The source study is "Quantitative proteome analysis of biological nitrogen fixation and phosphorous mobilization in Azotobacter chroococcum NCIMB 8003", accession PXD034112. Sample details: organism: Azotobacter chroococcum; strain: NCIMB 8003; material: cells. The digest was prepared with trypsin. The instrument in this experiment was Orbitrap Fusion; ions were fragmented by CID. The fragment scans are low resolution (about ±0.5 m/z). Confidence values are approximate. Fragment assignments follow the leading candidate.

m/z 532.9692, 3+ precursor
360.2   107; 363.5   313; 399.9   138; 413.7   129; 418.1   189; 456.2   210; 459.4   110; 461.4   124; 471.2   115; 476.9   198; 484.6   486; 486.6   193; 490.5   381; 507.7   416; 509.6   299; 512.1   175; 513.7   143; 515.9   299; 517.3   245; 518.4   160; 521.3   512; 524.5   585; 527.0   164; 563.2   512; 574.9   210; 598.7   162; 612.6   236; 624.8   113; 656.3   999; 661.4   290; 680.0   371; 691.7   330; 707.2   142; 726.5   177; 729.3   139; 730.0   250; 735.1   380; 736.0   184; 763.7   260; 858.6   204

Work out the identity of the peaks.
- y(5), 517.3
- y(11) 2+, 563.2
- y(12) 2+ +V, 612.6
- y(13) 2+ +S, 656.3
- y(14) 2+ +A, 691.7
- y(15) 2+ +S, 735.1
- y(15) 3+, 490.5
- y(16) 2+ +G, 763.7
- y(7) 2+ or b(9)-H2O 2+, 363.5
- b(16) 3+ or y(15)-H2O 3+, 484.6

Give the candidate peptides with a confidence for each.
1) AGSASVAKAEAHGLTVK (99%)